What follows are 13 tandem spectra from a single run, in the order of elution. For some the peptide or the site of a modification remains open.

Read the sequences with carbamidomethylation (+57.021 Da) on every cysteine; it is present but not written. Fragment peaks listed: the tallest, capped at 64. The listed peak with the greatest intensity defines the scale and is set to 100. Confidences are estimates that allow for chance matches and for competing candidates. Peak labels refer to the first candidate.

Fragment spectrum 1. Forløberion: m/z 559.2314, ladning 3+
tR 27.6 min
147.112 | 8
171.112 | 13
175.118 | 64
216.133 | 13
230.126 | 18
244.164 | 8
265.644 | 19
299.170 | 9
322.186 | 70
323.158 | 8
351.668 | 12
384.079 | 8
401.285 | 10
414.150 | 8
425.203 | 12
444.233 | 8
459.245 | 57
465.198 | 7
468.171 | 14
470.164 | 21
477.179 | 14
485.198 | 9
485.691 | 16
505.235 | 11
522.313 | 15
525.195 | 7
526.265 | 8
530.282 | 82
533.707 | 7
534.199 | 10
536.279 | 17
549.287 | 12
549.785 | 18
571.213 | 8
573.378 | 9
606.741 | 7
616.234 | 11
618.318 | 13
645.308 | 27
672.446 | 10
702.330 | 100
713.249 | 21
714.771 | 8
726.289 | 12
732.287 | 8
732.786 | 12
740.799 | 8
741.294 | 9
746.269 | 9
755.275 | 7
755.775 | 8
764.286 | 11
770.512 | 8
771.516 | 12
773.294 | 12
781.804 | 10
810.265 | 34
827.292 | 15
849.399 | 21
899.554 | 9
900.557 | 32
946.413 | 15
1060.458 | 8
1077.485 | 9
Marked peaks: 171.112 is b2, 175.118 is y1, 230.126 is y3²⁺, 265.644 is y4²⁺, 299.170 is b3, 322.186 is y2, 323.158 is y5²⁺, 351.668 is y6²⁺, 425.203 is y7²⁺, 459.245 is y3, 530.282 is y4, 606.741 is y10-H2O²⁺, 645.308 is y5, 702.330 is y6, 713.249 is b6, 773.294 is y13-NH3²⁺, 781.804 is y13²⁺, 810.265 is b7-NH3, 827.292 is b7, 849.399 is y7, 946.413 is y8-NH3, 1060.458 is y9-NH3, 1077.485 is y9
Best match: IGQM[+15.9949]ENNFGDAHFR and an aluminium ion in place of three protons (+23.958 Da), position not fixed by the fragments
P(correct): 90%
Precursor neutral mass: 1674.672 Da

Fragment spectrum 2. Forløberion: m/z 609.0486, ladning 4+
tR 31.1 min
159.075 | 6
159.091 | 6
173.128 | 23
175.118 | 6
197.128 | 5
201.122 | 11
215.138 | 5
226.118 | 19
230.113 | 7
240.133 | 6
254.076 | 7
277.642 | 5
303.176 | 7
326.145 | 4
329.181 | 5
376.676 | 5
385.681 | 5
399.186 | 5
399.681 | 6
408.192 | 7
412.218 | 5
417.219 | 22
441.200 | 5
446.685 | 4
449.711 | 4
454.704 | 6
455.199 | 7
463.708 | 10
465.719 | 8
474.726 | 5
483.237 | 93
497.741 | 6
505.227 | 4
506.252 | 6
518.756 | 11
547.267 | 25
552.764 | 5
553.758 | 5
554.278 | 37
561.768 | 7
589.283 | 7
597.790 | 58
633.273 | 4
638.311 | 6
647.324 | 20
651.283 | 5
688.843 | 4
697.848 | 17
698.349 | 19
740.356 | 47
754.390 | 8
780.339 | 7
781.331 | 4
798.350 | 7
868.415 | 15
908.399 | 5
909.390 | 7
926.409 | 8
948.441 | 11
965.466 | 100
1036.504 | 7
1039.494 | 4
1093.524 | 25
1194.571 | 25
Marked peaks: 159.075 is int TG, 159.091 is immonium W, 173.128 is int TV-CO, 175.118 is y1, 197.128 is int LT-H2O, 201.122 is int TV, 215.138 is int LT, 226.118 is int PQ, 230.113 is int TGA, 254.076 is b2-H2O, 277.642 is y4²⁺, 303.176 is y2, 326.145 is b5²⁺, 329.181 is int VTGA, 399.681 is b6²⁺, 417.219 is y3, 454.704 is b7-H2O²⁺, 455.199 is b7-NH3²⁺, 463.708 is b7²⁺, 474.726 is y7-NH3²⁺, 483.237 is y7²⁺, 518.756 is y8²⁺, 547.267 is y9²⁺, 554.278 is y4, 561.768 is b9-H2O²⁺, 589.283 is y10-NH3²⁺, 597.790 is y10²⁺, 633.273 is b5-H2O, 647.324 is y11²⁺, 651.283 is b5, 688.843 is y12-H2O²⁺, 697.848 is y12²⁺, 698.349 is y12²⁺+i, 740.356 is y5, 754.390 is y13²⁺, 780.339 is b6-H2O, 781.331 is b6-NH3, 798.350 is b6, 868.415 is y6, 908.399 is b7-H2O, 909.390 is b7-NH3, 926.409 is b7, 948.441 is y7-NH3, 965.466 is y7, 1036.504 is y8, 1039.494 is b8, 1093.524 is y9, 1194.571 is y10
Best match: [+42.0106]-NDKHNFQLTVTGAPQWHNQR
P(correct): 85%
Competing matches: other (15%)
Error: -3.3 ppm | Precursor neutral mass: 2432.165 Da

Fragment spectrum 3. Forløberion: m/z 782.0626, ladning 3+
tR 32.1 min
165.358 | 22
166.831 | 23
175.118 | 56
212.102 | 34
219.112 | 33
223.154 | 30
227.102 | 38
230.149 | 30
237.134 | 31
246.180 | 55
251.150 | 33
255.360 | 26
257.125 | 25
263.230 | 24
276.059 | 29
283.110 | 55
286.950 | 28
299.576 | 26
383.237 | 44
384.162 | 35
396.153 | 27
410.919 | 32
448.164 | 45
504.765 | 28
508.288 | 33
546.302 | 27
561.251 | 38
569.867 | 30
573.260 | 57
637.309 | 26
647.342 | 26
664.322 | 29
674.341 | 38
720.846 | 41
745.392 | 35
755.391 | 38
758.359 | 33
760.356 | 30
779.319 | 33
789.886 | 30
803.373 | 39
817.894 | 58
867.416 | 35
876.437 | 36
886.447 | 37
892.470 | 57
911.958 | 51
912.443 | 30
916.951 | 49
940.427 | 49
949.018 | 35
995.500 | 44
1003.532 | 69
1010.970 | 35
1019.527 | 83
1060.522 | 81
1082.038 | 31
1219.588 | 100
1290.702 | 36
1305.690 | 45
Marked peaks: 246.180 is y2, 283.110 is a2, 383.237 is y3, 384.162 is b3-CH4SO, 448.164 is b3, 546.302 is y4, 561.251 is b4, 803.373 is b6, 817.894 is b14-NH3²⁺, 876.437 is b7-CH4SO, 892.470 is y15²⁺, 940.427 is b7, 949.018 is y16²⁺, 1019.527 is y8, 1305.690 is y11
Best match: M[+15.9949]YHLLEHVGTKP[+15.9949]NVFYHVK
P(correct): 60%
Competing matches: MYH[+15.9949]LLEHVGTKP[+15.9949]NVFYHVK (5%); other (35%)
The fragments leave the site open.
Precursor neutral mass: 2343.166 Da

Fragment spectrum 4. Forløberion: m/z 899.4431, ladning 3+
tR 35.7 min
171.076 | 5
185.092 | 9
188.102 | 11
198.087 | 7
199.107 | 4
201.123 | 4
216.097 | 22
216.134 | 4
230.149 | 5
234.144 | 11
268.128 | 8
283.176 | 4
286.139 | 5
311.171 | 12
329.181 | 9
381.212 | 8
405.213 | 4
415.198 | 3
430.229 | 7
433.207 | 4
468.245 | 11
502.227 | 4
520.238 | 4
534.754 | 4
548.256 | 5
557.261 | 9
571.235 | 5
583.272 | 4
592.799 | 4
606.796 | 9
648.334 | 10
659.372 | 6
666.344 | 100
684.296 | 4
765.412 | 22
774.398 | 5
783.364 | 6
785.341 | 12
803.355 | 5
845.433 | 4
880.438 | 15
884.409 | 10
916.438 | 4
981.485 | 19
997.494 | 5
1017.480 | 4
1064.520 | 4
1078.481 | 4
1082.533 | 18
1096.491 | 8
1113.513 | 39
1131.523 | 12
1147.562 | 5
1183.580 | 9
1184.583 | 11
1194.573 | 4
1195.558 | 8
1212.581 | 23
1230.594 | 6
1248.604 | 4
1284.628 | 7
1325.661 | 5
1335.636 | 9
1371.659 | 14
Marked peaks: none
Best match: unknown
Precursor neutral mass: 2695.307 Da

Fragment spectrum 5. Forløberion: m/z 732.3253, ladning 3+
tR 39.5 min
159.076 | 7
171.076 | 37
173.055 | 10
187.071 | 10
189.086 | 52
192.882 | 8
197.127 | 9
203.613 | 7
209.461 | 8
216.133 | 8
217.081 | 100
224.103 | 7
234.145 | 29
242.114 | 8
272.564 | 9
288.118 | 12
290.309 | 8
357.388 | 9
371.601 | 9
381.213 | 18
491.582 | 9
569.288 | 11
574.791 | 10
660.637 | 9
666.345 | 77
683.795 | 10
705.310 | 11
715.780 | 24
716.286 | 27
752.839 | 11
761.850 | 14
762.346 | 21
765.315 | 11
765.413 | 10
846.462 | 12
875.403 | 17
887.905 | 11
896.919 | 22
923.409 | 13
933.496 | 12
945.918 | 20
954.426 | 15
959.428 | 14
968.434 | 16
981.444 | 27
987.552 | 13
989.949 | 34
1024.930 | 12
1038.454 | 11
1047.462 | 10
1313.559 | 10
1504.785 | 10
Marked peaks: 159.076 is int DA-CO, 173.055 is int DG, 187.071 is int DA, 189.086 is a2, 197.127 is int VP, 216.133 is y2-H2O, 217.081 is b2, 234.145 is y2, 288.118 is b3, 381.213 is y3, 569.288 is y5, 666.345 is y6, 705.310 is y13²⁺, 752.839 is y14-H2O²⁺, 761.850 is y14²⁺, 762.346 is y14²⁺+i, 765.413 is y7, 887.905 is y17-H2O²⁺, 896.919 is y17²⁺, 945.918 is y18-NH3²⁺, 954.426 is y18²⁺, 981.444 is y19-NH3²⁺, 989.949 is y19²⁺, 1038.454 is y20-H2O²⁺, 1047.462 is y20²⁺
Best match: TDADGNVISTTTTDVPTSFSK and a calcium ion in place of two protons (+37.947 Da), position not fixed by the fragments
P(correct): 90%
Precursor neutral mass: 2193.954 Da

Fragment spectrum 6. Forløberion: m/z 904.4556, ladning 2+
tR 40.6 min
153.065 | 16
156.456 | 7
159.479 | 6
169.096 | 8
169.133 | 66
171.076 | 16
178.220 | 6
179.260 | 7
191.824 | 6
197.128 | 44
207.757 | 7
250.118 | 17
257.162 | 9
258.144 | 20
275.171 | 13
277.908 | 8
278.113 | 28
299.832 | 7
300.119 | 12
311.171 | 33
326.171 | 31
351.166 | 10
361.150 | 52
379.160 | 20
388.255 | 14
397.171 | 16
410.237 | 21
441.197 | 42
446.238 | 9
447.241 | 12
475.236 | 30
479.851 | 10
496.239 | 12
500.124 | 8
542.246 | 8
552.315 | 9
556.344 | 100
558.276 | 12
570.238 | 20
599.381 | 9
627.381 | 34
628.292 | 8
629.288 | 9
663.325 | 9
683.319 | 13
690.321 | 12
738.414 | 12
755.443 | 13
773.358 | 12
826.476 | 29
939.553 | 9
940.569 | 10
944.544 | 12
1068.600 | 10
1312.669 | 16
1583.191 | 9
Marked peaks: 153.065 is b2-H2O, 171.076 is b2, 257.162 is y2-H2O, 258.144 is y2-NH3, 275.171 is y2, 300.119 is b3, 326.171 is int EPV, 379.160 is b4-H2O, 388.255 is y3, 397.171 is b4, 410.237 is int PALQ, 441.197 is int PVED, 496.239 is b5, 556.344 is y5, 570.238 is int PVEDE, 627.381 is y6, 683.319 is int PVEDEL, 738.414 is y7-NH3, 755.443 is y7, 826.476 is y8, 939.553 is y9, 1068.600 is y10, 1312.669 is y12
Best match: [+42.0106]-AGEPVEDELAQAPALQK
P(correct): 85%
Competing matches: other (15%)
Error: -1.8 ppm | Precursor neutral mass: 1806.897 Da

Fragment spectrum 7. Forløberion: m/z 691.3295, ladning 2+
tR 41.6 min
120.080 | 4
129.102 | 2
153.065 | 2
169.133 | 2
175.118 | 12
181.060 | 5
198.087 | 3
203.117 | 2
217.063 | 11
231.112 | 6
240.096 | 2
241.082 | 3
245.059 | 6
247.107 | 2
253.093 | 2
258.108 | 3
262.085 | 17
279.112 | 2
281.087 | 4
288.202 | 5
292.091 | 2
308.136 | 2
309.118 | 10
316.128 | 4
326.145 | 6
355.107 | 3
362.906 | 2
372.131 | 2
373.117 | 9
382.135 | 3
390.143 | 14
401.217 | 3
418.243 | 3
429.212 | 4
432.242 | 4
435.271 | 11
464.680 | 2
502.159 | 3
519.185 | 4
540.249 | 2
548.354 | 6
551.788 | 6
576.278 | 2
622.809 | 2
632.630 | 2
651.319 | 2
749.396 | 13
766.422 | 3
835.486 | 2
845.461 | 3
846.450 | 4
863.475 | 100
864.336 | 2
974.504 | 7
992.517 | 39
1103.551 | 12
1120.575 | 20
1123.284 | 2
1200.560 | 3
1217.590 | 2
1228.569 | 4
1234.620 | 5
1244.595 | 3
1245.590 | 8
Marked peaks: 120.080 is immonium F, 175.118 is y1, 198.087 is b2-CH4SO, 240.096 is int QE-H2O, 245.059 is b2-NH3, 258.108 is int QE, 262.085 is b2, 288.202 is y2, 316.128 is int PW[+31.9898], 326.145 is b3-CH4SO, 372.131 is b3-H2O, 373.117 is b3-NH3, 390.143 is b3, 418.243 is y3-NH3, 429.212 is int PW[+31.9898]L, 432.242 is y6²⁺, 435.271 is y3, 502.159 is b4-NH3, 519.185 is b4, 548.354 is y4, 551.788 is y8-H2O²⁺, 576.278 is int PW[+31.9898]LF, 749.396 is y5-NH3, 766.422 is y5, 846.450 is y6-NH3, 863.475 is y6, 974.504 is y7-H2O, 992.517 is y7, 1103.551 is y8-NH3, 1120.575 is y8, 1217.590 is y9-NH3, 1234.620 is y9
Best match: M[+15.9949]NQEPW[+31.9898]LFLR
P(correct): 90%
Error: -3.7 ppm | Precursor neutral mass: 1380.644 Da

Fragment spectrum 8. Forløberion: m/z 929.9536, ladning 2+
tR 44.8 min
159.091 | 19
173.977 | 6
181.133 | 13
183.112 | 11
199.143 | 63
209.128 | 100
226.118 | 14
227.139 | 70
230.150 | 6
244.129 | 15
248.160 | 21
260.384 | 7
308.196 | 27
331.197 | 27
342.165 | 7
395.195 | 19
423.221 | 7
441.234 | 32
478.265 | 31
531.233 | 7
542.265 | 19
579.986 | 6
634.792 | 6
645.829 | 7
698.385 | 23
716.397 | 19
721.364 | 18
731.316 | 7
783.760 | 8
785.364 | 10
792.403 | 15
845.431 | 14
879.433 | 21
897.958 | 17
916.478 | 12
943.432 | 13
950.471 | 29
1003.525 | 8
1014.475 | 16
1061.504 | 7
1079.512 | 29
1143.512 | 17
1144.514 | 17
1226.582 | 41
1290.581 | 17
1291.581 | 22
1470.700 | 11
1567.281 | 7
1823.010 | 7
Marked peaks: 159.091 is immonium W, 199.143 is a2, 209.128 is b2-H2O, 227.139 is b2, 230.150 is y2-H2O, 244.129 is int DK, 248.160 is y2, 308.196 is b3-H2O, 331.197 is y3-CH4SO, 395.195 is y3, 423.221 is b4-H2O, 441.234 is b4, 478.265 is y4-CH4SO, 542.265 is y4, 698.385 is b6-H2O, 716.397 is b6, 721.364 is y6-CH4SO, 785.364 is y6, 792.403 is y7-CH4SO, 845.431 is b7, 879.433 is y8-CH4SO, 897.958 is precursor-CH4SO²⁺, 916.478 is b8, 943.432 is y8, 950.471 is y9-CH4SO, 1014.475 is y9, 1079.512 is y10-CH4SO, 1143.512 is y10, 1144.514 is y10+i, 1226.582 is y11-CH4SO, 1290.581 is y11, 1291.581 is y11+i
Best match: [+26.0157]-VTVDKFEASAGWFM[+15.9949]TK
P(correct): 85%
Competing matches: other (15%)
Error: -2.4 ppm | Precursor neutral mass: 1857.893 Da

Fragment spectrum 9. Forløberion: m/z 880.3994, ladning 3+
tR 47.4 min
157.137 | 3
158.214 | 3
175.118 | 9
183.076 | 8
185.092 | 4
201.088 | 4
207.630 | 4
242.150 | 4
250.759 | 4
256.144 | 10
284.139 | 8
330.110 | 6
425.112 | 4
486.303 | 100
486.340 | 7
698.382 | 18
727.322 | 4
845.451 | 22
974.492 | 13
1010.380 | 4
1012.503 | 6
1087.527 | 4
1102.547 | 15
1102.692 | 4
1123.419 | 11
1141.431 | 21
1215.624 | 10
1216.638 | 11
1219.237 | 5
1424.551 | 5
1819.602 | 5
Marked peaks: 175.118 is y1, 183.076 is b2-H2O, 201.088 is b2, 242.150 is int LQ, 256.144 is int PW-CO, 284.139 is int PW, 330.110 is b3-H2O, 486.303 is y4, 698.382 is y6, 845.451 is y7, 974.492 is y8, 1102.547 is y9, 1123.419 is b11-H2O, 1141.431 is b11, 1215.624 is y10, 1424.551 is b13
Best match: [+42.0106]-TGM[+15.9949]GDGQHANNPWLQEFPDPITR
P(correct): 35%
Competing matches: other (65%)
Precursor neutral mass: 2638.176 Da

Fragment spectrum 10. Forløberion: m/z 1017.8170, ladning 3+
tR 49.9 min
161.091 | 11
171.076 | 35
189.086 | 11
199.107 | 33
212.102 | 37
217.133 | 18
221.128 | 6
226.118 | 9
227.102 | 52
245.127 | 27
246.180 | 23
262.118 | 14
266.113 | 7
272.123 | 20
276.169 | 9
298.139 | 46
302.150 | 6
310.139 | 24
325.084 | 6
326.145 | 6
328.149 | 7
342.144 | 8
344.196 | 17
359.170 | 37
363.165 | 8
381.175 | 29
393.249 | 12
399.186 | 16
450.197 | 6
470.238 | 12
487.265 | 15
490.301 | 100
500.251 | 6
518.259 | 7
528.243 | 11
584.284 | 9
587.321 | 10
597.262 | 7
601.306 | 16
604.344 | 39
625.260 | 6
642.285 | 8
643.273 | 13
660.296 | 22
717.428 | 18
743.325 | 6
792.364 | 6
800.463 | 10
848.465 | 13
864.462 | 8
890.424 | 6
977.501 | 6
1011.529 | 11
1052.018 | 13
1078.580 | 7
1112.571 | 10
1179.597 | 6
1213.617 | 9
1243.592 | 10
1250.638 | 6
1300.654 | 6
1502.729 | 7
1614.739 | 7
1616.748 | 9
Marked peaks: 161.091 is a2, 171.076 is b2-H2O, 189.086 is b2, 246.180 is y2, 272.123 is b3-H2O, 298.139 is int PEA, 310.139 is int TPE-H2O, 326.145 is int NPN, 328.149 is int TPE, 344.196 is int PFV, 359.170 is int FNP, 363.165 is int TFN, 393.249 is y3, 399.186 is int TPEA, 487.265 is int PNFK, 490.301 is y4, 587.321 is y5-NH3, 601.306 is int PNFKN, 604.344 is y5, 660.296 is int PEATFN, 717.428 is y6, 848.465 is y7, 1011.529 is y8, 1052.018 is y17²⁺, 1112.571 is y9, 1213.617 is y10, 1502.729 is y12
Best match: TSTPEATFNPNFKNW[+31.9898]ATTYMINPFVK
P(correct): 85%
Competing matches: other (15%)
Error: -6.3 ppm | Precursor neutral mass: 3050.429 Da

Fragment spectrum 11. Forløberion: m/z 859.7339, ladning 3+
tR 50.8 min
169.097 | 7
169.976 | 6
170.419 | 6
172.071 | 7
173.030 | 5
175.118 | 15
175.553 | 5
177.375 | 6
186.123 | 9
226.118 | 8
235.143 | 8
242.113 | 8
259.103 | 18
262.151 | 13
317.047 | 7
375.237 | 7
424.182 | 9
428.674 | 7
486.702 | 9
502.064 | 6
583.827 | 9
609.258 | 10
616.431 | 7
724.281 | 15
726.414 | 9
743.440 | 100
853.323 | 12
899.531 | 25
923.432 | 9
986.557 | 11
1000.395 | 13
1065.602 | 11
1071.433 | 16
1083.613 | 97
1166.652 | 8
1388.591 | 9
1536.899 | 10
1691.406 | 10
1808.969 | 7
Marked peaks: 169.097 is int PA, 172.071 is int GN, 175.118 is y1, 242.113 is int PSG, 259.103 is b3, 262.151 is y2, 375.237 is y3, 724.281 is b7, 726.414 is y7-NH3, 743.440 is y7, 853.323 is b8, 899.531 is y9, 986.557 is y10, 1000.395 is b9, 1065.602 is y11-H2O, 1071.433 is b10, 1083.613 is y11, 1166.652 is y12-CH4SO
Best match: SGNLNVDEFAFEM[+15.9949]PSGVPASLLSR, carrying an aluminium ion in place of three protons (+23.958 Da) at an undetermined site
P(correct): 90%
Precursor neutral mass: 2576.180 Da

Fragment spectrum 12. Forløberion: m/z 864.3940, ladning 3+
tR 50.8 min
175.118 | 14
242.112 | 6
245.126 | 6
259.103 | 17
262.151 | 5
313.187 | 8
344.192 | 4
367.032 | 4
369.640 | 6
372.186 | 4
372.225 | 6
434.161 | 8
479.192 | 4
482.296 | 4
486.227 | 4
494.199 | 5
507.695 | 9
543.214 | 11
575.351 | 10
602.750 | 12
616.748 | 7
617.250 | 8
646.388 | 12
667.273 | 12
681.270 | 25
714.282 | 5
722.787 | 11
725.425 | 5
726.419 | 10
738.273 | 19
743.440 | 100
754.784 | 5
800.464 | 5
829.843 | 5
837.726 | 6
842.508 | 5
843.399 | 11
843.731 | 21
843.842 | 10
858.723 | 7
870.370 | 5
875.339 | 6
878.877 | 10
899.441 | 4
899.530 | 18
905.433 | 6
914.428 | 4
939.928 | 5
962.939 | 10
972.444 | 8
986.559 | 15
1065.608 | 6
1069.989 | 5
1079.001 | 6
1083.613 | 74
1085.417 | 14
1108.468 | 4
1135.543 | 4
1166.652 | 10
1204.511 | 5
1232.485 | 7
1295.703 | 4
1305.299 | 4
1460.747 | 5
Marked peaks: 175.118 is y1, 242.112 is int PSG, 245.126 is y2-NH3, 259.103 is b3, 262.151 is y2, 344.192 is a4, 372.186 is b4, 372.225 is y7²⁺, 482.296 is int PASLL, 486.227 is b5, 575.351 is y5, 646.388 is y6, 725.425 is y7-H2O, 726.419 is y7-NH3, 738.273 is b7, 743.440 is y7, 842.508 is y8, 858.723 is precursor-NH3³⁺, 899.530 is y9, 986.559 is y10, 1065.608 is y11-H2O, 1083.613 is y11, 1085.417 is b10, 1166.652 is y12-CH4SO, 1232.485 is b11
Best match: SGNLNVDEFAFEM[+15.9949]PSGVPASLLSR, carrying a calcium ion in place of two protons (+37.947 Da) at an undetermined site
P(correct): 90%
Precursor neutral mass: 2590.160 Da

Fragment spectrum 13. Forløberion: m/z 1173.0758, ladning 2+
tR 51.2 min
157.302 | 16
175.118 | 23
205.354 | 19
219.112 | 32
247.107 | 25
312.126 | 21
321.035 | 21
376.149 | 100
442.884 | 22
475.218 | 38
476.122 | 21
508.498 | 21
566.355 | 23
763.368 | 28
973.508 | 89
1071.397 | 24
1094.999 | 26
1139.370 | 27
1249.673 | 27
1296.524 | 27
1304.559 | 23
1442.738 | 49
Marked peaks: 175.118 is y1, 219.112 is a2, 247.107 is b2, 376.149 is b3, 475.218 is b4, 763.368 is y7, 973.508 is y9, 1442.738 is y13
Best match: [+26.0157]-GYEVVGTGNPIQMPIGPDVYGR
P(correct): 40%
Competing matches: other (60%)
Precursor neutral mass: 2344.137 Da

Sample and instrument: organism=Flavobacterium johnsoniae UW101. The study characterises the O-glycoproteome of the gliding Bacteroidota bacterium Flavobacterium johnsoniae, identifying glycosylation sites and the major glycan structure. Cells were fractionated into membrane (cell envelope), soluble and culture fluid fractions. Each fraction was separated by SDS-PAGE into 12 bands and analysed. The sample: strain: UW101; extract: SDS-PAGE gel bands, trypsin digest. The digesting enzyme was trypsin. The mass spectrometer was Orbitrap Fusion Lumos.